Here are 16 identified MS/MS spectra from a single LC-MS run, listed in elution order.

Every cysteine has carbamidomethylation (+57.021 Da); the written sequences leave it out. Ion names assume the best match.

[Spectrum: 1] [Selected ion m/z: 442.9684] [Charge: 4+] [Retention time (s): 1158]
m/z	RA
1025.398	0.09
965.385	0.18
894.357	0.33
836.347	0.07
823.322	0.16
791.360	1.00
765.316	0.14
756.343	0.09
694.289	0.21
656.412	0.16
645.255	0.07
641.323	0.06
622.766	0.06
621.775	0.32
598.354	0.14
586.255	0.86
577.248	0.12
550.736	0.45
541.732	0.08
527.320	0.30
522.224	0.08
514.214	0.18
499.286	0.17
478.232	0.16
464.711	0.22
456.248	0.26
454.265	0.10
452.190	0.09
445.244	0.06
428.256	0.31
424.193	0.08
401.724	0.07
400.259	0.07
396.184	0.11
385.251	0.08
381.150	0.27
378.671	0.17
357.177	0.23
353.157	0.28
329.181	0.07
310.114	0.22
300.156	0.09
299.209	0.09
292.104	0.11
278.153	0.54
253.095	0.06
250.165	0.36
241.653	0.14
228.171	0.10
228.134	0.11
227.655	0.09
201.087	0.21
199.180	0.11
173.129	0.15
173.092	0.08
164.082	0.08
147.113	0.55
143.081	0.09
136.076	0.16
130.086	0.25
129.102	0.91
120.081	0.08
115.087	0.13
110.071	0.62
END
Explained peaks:
ion	m/z
y1	147.113
y2	278.153
y4	478.232
y7	791.360
y7²⁺	396.184
y8²⁺	464.711
y9²⁺	522.224
y10²⁺	550.736
y11²⁺	586.255
y12²⁺	621.775
b2	228.171
b3	299.209
b4	428.256
b5	527.320
b6	598.354
y1-H2O	129.102
y1-NH3	130.086
y10-H2O²⁺	541.732
y11-H2O²⁺	577.248
AA-CO internal	115.087
AA internal	143.081
AE-CO internal	173.092
AE internal	201.087
DH internal	253.095
AEV internal	300.156
GDH internal	310.114
KAE internal	329.181
AGDH internal	381.150
PTDAE internal	514.214
PTDAEM internal	645.255
immonium H	110.071
Interpretation: VKAEVAAGDHPTDAEMK, almost certain, 99%
Modified residues: none
Precursor neutral mass: 1767.844 Da

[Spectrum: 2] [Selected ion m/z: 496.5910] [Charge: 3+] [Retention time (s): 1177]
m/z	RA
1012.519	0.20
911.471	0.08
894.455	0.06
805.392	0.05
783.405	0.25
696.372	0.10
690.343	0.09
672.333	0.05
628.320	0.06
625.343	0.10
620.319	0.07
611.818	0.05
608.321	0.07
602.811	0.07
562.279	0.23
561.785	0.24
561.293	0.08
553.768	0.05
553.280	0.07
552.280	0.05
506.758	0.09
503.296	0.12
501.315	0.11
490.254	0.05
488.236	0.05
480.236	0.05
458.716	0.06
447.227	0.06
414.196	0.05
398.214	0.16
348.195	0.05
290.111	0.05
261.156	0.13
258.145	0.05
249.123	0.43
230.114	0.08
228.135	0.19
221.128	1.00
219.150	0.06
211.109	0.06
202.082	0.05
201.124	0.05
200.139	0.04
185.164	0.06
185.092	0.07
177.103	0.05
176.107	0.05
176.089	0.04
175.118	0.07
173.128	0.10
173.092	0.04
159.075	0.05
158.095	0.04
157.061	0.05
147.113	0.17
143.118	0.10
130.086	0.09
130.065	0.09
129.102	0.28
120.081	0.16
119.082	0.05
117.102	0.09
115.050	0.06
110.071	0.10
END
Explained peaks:
ion	m/z
y1	147.113
y3	261.156
y4	398.214
y6	625.343
y7	696.372
y8	783.405
y9	911.471
y10	1012.519
y10²⁺	506.758
y12²⁺	620.319
b2	249.123
b3	348.195
y1-H2O	129.102
y1-NH3	130.086
y6-NH3	608.321
y9-NH3	894.455
y9-H2O²⁺	447.227
y11-H2O²⁺	561.785
y11-NH3²⁺	562.279
y12-NH3²⁺	611.818
a2	221.128
GG internal	115.050
SA internal	159.075
VQ-CO internal	200.139
VQ internal	228.135
QT internal	230.114
immonium H	110.071
immonium F	120.081
Interpretation: TFVQTQSAQVHGGK, almost certain, 99%
Modified residues: none
Precursor neutral mass: 1486.751 Da

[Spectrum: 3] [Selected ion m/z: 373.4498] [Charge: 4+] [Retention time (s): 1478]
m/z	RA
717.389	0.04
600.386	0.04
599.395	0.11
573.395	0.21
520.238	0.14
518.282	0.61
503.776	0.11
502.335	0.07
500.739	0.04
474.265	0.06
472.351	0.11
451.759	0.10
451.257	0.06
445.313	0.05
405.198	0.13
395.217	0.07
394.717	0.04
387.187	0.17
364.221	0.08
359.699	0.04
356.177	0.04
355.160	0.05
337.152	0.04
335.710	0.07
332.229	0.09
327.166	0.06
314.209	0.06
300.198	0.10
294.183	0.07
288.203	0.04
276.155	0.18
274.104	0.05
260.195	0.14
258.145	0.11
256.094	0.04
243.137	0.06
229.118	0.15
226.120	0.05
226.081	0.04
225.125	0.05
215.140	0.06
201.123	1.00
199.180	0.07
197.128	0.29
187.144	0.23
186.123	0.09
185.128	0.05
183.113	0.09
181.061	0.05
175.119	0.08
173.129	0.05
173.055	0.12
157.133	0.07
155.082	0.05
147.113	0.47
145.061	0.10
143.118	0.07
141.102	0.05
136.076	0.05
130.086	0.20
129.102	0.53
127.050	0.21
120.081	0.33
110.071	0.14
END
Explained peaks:
ion	m/z
y1	147.113
y3	332.229
y4	445.313
y5	502.335
y6²⁺	300.198
y1-H2O	129.102
y1-NH3	130.086
b2-NH3	226.081
immonium F	120.081
Interpretation: QNMENKFPGLGKK, highly likely, 90%
Modified residues: none
Precursor neutral mass: 1489.770 Da

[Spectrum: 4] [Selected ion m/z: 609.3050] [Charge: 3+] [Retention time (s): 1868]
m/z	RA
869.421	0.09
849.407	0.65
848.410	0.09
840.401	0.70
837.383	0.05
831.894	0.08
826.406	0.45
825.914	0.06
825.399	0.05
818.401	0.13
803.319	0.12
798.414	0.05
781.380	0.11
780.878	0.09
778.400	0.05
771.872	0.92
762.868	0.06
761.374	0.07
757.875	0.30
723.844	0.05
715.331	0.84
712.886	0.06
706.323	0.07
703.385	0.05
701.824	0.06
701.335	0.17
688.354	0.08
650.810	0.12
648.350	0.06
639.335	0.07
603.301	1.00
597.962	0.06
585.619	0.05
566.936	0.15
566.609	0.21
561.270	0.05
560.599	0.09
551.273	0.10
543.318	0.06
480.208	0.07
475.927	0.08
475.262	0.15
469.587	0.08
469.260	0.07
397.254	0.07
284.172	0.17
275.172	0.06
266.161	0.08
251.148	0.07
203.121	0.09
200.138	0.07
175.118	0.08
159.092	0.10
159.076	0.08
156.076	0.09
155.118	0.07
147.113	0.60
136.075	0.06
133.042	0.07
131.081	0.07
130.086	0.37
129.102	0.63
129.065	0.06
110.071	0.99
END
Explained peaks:
ion	m/z
y1	147.113
y2	284.172
y3	397.254
b2	159.076
b7	803.319
b8²⁺	480.208
b11²⁺	650.810
b12²⁺	715.331
b13²⁺	771.872
b14²⁺	840.401
y1-H2O	129.102
y1-NH3	130.086
y2-H2O	266.161
y11-H2O²⁺	703.385
y13-NH3²⁺	825.914
y14-NH3²⁺	869.421
b12-H2O²⁺	706.323
b13-H2O²⁺	762.868
b14-NH3²⁺	831.894
a2	131.081
parent-H2O³⁺	603.301
LH internal	251.148
immonium H	110.071
Interpretation: ASEDERDRVLEELHK, almost certain, 98%
Modified residues: none
Precursor neutral mass: 1824.893 Da

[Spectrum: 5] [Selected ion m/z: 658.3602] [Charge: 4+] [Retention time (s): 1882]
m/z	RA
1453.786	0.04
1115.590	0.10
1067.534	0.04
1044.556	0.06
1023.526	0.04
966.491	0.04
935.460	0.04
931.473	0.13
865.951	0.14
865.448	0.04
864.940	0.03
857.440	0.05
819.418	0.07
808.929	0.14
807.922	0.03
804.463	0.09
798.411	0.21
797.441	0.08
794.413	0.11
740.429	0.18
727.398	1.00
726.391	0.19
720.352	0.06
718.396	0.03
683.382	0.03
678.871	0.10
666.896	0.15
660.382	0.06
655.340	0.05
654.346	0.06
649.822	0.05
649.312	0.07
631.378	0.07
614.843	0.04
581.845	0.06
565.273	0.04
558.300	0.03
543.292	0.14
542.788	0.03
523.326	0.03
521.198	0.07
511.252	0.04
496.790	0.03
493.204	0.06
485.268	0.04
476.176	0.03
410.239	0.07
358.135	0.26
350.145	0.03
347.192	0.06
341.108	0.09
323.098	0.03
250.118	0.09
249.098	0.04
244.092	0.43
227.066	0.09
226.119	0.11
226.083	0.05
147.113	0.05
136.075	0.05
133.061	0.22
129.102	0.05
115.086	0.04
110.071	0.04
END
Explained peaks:
ion	m/z
y1	147.113
y8²⁺	496.790
y10²⁺	581.845
y11²⁺	631.378
y12²⁺	666.896
y13²⁺	740.429
y14²⁺	804.463
b6	683.382
b7	798.411
b9	1023.526
b11²⁺	649.822
y1-H2O	129.102
y20-NH3²⁺	1115.590
immonium H	110.071
Interpretation: QRVVAEDPQQFAVAVPHTTRPRK, highly likely, 90%
Modified residues: none
Precursor neutral mass: 2629.412 Da
Likely co-fragmented peptide: DQNYPGAIAIHHPNVAEK (3+, m/z 658.67): b2 244.092, y3 347.192, b3 358.135, b4 521.198, y7 794.413, y8 931.473, y9 1044.556, y14 1453.786

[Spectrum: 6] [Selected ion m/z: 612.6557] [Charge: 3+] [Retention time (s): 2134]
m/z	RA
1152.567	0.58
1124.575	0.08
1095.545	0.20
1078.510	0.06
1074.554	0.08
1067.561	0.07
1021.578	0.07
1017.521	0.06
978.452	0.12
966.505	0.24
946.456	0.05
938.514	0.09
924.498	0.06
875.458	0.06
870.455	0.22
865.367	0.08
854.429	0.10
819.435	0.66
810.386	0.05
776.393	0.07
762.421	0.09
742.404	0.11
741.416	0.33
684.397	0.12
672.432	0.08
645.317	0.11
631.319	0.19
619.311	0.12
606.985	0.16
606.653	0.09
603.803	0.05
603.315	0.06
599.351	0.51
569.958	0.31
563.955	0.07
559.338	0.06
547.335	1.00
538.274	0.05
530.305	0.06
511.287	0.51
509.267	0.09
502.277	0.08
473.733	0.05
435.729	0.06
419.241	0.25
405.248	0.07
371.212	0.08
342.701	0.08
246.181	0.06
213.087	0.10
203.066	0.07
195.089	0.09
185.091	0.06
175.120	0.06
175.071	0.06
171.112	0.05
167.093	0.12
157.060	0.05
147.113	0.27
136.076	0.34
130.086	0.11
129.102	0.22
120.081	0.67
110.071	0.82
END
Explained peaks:
ion	m/z
y1	147.113
y4	547.335
y5	684.397
y5²⁺	342.701
y6	741.416
y6²⁺	371.212
y7	870.455
y7²⁺	435.729
y8	1017.521
y8²⁺	509.267
y9	1074.554
y10²⁺	619.311
b5	599.351
b6	762.421
b7	819.435
b8	966.505
b9	1095.545
b10	1152.567
b11²⁺	645.317
y1-H2O	129.102
y1-NH3	130.086
y4-NH3	530.305
a8	938.514
a10	1124.575
parent-H2O³⁺	606.653
parent-NH3³⁺	606.985
GH-CO internal	167.093
GH internal	195.089
immonium H	110.071
immonium F	120.081
immonium Y	136.076
Interpretation: RILTDYGFEGHPFRK, almost certain, 99%
Modified residues: none
Precursor neutral mass: 1834.945 Da

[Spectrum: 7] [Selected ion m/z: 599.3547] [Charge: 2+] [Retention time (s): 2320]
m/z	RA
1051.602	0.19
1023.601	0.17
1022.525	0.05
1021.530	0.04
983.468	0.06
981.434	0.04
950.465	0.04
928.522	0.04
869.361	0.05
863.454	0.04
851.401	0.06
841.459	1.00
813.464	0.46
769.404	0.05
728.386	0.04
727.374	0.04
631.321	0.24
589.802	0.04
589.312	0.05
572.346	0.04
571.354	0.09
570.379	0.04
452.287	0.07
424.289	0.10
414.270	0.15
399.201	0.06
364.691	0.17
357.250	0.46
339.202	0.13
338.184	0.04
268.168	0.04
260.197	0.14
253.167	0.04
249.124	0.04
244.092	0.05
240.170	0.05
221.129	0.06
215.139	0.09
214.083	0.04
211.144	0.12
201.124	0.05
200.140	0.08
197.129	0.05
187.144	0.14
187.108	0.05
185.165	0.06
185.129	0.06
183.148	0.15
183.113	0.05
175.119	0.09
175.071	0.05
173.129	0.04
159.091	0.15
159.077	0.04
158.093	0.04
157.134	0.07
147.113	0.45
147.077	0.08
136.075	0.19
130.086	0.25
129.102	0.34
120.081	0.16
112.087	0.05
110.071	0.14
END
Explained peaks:
ion	m/z
y1	147.113
y2	260.197
y3	357.250
y8	928.522
b5	631.321
b6²⁺	364.691
b7	841.459
b9	1051.602
y1-H2O	129.102
y1-NH3	130.086
b2-NH3	253.167
a7	813.464
a9	1023.601
PL-CO internal	183.148
PL internal	211.144
immonium R-NH3	112.087
Interpretation: LRETMPLPLK, almost certain, 99%
Modified residues: none
Precursor neutral mass: 1196.695 Da

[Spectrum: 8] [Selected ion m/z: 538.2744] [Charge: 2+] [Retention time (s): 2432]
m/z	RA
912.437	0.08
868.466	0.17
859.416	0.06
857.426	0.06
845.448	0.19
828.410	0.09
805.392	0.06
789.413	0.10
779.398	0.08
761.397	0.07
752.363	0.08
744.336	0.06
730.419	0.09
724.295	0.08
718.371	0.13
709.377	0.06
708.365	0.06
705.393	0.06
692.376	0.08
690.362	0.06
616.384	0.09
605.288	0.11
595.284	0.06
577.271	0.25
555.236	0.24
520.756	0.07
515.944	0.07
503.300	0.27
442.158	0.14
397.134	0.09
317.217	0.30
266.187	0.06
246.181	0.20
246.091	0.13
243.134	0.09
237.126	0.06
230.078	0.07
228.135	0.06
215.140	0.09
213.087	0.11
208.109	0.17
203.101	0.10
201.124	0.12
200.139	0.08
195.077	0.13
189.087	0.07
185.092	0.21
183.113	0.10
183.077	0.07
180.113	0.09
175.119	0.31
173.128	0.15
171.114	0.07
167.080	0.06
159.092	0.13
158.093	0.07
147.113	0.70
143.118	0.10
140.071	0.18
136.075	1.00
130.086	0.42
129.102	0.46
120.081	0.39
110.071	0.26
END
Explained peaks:
ion	m/z
y1	147.113
y2	246.181
y3	317.217
y4	503.300
y5	616.384
y6	730.419
y7	845.448
y1-H2O	129.102
y1-NH3	130.086
y7-NH3	828.410
b2-H2O	213.087
b4-H2O	442.158
b5-H2O	555.236
a2	203.101
immonium W	159.092
Interpretation: ETDNLWAVK, almost certain, 99%
Modified residues: none
Precursor neutral mass: 1074.534 Da

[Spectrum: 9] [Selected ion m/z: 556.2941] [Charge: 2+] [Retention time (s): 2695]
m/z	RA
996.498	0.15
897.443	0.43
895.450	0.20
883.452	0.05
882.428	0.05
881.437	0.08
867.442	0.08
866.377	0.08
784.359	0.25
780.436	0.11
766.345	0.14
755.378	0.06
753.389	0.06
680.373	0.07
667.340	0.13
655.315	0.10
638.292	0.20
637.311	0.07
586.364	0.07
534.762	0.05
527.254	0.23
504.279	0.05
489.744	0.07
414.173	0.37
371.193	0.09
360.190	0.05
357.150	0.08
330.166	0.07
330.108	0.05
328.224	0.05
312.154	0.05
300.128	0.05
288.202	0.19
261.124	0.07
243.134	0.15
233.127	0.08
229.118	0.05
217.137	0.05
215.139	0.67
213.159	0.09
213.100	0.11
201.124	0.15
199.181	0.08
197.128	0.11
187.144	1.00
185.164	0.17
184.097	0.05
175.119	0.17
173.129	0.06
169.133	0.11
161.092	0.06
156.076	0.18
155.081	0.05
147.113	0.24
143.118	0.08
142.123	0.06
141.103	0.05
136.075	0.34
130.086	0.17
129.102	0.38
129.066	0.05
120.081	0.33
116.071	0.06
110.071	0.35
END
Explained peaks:
ion	m/z
y1	156.076
y2	213.100
y3	300.128
y4	357.150
y5	414.173
y6	527.254
y7	655.315
y8	784.359
y9	897.443
b2	215.139
b3	328.224
y7-H2O	637.311
y7-NH3	638.292
y8-H2O	766.345
b2-H2O	197.128
a2	187.144
LE internal	243.134
LEQ internal	371.193
immonium H	110.071
Interpretation: TLLEQLGGSGH, highly likely, 90%
Modified residues: none
Precursor neutral mass: 1110.574 Da

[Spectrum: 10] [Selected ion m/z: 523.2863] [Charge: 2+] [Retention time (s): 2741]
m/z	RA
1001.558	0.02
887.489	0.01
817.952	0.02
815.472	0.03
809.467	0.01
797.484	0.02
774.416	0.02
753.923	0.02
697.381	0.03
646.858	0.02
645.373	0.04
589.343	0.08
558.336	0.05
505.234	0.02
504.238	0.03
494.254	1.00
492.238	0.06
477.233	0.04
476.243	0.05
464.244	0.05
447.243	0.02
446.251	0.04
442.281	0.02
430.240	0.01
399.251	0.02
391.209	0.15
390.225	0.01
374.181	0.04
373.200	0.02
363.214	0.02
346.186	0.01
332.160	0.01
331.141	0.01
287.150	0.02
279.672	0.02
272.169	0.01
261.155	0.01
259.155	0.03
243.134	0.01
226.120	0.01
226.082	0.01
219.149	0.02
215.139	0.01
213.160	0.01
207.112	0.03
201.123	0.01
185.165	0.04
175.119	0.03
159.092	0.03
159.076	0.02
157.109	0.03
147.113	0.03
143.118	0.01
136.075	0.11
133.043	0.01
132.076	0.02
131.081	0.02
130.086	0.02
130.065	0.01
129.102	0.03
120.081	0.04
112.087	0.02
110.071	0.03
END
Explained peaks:
ion	m/z
y1	147.113
y2	261.155
y5	645.373
y6	774.416
b2	159.076
y1-H2O	129.102
y1-NH3	130.086
a2	131.081
immonium W	159.092
Interpretation: SALEVVWNK, highly likely, 90%
Modified residues: none
Precursor neutral mass: 1044.558 Da

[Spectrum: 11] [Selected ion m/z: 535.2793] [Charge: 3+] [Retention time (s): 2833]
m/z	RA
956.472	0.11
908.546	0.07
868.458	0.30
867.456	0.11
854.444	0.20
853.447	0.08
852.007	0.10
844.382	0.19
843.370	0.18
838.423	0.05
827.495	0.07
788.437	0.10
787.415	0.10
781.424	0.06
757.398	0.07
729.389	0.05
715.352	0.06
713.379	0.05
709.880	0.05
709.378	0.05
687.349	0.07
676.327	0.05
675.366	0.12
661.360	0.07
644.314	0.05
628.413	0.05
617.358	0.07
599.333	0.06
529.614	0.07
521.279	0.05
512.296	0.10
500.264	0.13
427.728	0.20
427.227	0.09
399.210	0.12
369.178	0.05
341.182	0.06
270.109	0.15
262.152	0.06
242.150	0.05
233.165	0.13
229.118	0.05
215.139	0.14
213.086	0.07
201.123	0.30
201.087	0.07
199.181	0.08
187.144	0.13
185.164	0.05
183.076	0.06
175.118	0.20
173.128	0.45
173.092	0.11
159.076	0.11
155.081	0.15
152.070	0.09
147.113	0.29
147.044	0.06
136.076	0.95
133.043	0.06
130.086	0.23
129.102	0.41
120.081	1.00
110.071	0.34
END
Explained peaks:
ion	m/z
y1	147.113
y5	661.360
y12²⁺	709.378
b6	644.314
b7	715.352
b8	844.382
y1-H2O	129.102
y1-NH3	130.086
y9-H2O²⁺	500.264
a2	159.076
LGA internal	242.150
immonium H	110.071
immonium Y	136.076
y12²⁺ 13C	709.880
Interpretation: DAMRLGAEVYHTLK, highly likely, 90%
Modified residues: none
Precursor neutral mass: 1602.816 Da

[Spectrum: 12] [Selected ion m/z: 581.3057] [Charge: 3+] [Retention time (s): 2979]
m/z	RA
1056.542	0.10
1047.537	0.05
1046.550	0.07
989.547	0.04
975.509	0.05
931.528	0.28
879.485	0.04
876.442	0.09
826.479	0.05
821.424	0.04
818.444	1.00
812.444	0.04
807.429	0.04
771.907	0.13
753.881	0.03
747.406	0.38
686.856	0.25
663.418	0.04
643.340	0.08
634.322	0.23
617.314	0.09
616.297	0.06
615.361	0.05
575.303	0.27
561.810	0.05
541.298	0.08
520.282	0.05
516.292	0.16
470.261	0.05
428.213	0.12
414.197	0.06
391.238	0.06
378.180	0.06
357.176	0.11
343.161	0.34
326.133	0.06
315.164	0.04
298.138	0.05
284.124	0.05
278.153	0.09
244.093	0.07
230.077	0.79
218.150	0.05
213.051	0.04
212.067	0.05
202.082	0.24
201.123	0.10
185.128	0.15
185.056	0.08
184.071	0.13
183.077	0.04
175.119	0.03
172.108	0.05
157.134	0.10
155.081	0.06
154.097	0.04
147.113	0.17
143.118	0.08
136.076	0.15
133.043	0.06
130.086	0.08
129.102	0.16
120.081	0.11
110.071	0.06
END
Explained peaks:
ion	m/z
y1	147.113
y2	218.150
y3	378.180
y9²⁺	561.810
y10²⁺	643.340
y11²⁺	686.856
y13²⁺	771.907
y14²⁺	807.429
y1-H2O	129.102
y1-NH3	130.086
y2-NH3	201.123
b2-NH3	183.077
b13-H2O²⁺	753.881
a2	172.108
parent-H2O³⁺	575.303
immonium F	120.081
immonium C(cam)	133.043
immonium Y	136.076
Interpretation: QAGLSYIRFSQICAK, almost certain, 99%
Modified residues: only the fixed ones
Precursor neutral mass: 1740.895 Da
Likely co-fragmented peptide: NDIAINELMK (2+, m/z 580.80): b2 230.077, y2 278.153, b3 343.161, y3 391.238, b4 414.197, y4 520.282, y5 634.322, y6 747.406, y7 818.444, y8 931.528, y9 1046.550

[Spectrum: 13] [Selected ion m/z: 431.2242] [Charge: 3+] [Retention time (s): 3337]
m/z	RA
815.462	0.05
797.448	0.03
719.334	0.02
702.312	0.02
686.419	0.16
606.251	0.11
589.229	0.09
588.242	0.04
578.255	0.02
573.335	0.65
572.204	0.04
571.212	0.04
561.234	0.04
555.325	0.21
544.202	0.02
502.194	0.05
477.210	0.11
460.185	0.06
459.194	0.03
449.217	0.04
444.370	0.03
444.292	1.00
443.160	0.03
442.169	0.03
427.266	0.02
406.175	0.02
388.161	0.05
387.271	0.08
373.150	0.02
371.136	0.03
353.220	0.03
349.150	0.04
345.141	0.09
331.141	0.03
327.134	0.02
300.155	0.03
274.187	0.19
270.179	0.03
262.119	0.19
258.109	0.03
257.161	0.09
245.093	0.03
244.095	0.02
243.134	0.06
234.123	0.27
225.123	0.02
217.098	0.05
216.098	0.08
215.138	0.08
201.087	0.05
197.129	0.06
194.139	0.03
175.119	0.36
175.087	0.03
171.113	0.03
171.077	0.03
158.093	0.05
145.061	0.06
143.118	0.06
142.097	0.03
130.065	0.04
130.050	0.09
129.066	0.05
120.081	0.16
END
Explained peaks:
ion	m/z
y1	175.119
y2	274.187
y3	387.271
y3²⁺	194.139
y4	444.292
y5	573.335
y6	686.419
y7	815.462
b2	262.119
b3	349.150
b4	406.175
b5	477.210
b6	606.251
b7	719.334
y1-NH3	158.093
y2-NH3	257.161
y4-NH3	427.266
y5-H2O	555.325
y7-H2O	797.448
b2-NH3	245.093
b3-H2O	331.141
b4-H2O	388.161
b5-H2O	459.194
b5-NH3	460.185
b6-H2O	588.242
b6-NH3	589.229
b7-NH3	702.312
a2	234.123
a5	449.217
a6	578.255
GA internal	129.066
GL-CO internal	143.118
SG internal	145.061
GL internal	171.113
AE internal	201.087
EL-CO internal	215.138
SGA internal	216.098
EL-H2O internal	225.123
EL internal	243.134
GAE internal	258.109
GLV internal	270.179
LEG internal	300.155
SGAE internal	345.141
immonium F	120.081
Interpretation: NFSGAELEGLVR, almost certain, 99%
Modified residues: none
Precursor neutral mass: 1290.651 Da

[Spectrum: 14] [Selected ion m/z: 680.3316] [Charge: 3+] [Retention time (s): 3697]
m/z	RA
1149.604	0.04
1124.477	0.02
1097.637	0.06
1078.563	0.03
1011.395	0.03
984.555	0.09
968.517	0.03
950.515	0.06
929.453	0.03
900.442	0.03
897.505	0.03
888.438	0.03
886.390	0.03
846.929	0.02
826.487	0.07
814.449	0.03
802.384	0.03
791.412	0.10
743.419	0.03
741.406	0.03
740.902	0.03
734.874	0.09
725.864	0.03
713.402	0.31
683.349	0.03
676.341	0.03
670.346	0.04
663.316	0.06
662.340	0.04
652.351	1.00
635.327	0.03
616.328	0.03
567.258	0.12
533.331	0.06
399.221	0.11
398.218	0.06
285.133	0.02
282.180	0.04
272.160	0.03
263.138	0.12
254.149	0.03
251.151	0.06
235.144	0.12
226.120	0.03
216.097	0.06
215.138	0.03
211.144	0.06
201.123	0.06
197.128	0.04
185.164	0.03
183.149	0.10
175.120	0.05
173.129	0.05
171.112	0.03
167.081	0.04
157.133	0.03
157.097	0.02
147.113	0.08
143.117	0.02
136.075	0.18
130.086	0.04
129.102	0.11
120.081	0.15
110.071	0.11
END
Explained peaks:
ion	m/z
y1	147.113
y9	968.517
y12²⁺	670.346
y13²⁺	734.874
y14²⁺	791.412
y1-H2O	129.102
y1-NH3	130.086
y9-H2O	950.515
y13-H2O²⁺	725.864
y15-NH3²⁺	846.929
immonium H	110.071
Interpretation: [Gln->pyro-Glu]-QMSQLEEELGTAHRELGK, highly likely, 90%
Modified residues: cyclisation to pyroglutamate on the N-terminus
Precursor neutral mass: 2037.973 Da

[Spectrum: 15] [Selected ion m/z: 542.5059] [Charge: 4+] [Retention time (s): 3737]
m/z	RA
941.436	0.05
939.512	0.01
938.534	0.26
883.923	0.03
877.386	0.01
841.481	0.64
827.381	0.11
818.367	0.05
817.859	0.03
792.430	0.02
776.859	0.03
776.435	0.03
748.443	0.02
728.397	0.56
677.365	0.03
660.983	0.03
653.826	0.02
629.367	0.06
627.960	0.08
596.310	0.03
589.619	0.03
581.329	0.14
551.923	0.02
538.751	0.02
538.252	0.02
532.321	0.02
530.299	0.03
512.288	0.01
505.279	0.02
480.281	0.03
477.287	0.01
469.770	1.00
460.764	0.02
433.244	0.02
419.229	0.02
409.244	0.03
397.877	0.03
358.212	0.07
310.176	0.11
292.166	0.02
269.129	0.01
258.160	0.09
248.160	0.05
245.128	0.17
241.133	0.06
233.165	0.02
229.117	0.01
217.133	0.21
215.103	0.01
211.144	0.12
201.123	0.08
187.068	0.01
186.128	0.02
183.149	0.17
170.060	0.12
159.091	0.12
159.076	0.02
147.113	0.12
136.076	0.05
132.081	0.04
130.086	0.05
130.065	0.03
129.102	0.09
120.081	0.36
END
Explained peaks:
ion	m/z
y1	147.113
y2	248.160
y9²⁺	596.310
y9³⁺	397.877
y10²⁺	653.826
y12²⁺	776.859
y13²⁺	827.381
y13³⁺	551.923
y14²⁺	883.923
y14³⁺	589.619
y15²⁺	941.436
y15³⁺	627.960
y16³⁺	660.983
y1-H2O	129.102
y1-NH3	130.086
a2	258.160
parent-NH3⁴⁺	538.252
immonium W	159.091
Interpretation: WVDLTMDDIRRMEEETK, highly likely, 90%
Modified residues: none
Precursor neutral mass: 2165.994 Da
Likely co-fragmented peptide: FPLFTAVYK (2+, m/z 543.30): b2 245.128, y2 310.176, b3 358.212, y3 409.244, y4 480.281, b4 505.279, y5 581.329, b6 677.365, y6 728.397, b7 776.435, y7 841.481, y8 938.534

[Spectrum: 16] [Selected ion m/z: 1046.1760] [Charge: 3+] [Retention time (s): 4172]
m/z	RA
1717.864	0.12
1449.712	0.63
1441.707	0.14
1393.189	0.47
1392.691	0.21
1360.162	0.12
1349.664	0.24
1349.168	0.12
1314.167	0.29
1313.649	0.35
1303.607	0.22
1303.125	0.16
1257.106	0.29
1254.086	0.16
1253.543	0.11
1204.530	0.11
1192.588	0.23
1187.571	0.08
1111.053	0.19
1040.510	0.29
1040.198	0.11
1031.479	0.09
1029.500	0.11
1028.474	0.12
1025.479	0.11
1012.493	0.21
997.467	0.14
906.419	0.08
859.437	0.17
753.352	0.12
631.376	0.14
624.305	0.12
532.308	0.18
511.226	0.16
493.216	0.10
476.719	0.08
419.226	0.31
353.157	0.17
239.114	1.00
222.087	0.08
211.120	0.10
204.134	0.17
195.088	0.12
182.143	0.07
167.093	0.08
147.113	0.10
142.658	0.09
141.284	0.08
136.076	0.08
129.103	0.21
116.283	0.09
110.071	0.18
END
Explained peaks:
ion	m/z
y1	147.113
y2	204.134
y4	419.226
y5	532.308
y6	631.376
y16	1717.864
y16²⁺	859.437
y20²⁺	1111.053
y21²⁺	1192.588
y22²⁺	1257.106
y23²⁺	1313.649
y24²⁺	1349.168
y25²⁺	1392.691
y26²⁺	1449.712
y27³⁺	1012.493
b2	239.114
b3	353.157
b5	511.226
b6	624.305
b7	753.352
b23²⁺	1303.125
y1-H2O	129.103
b5-H2O	493.216
a2	211.120
parent-NH3³⁺	1040.510
immonium H	110.071
immonium Y	136.076
y24²⁺ 13C	1349.664
y25²⁺ 13C	1393.189
Interpretation: THNSALEYNIFEGMECRGSPLVVISQGK, highly likely, 90%
Modified residues: only the fixed ones
Precursor neutral mass: 3135.506 Da

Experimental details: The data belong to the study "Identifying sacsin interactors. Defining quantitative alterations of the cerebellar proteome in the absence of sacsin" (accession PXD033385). Organisms in this study: Homo sapiens and Mus musculus. Experimental condition: strain: C57BL/6; material: cerebellum; genotype: wild type; extract: whole tissue lysate (8 M urea); method: Orbitrap Exploris 480. enzyme=trypsin. Which fragmentation method? HCD.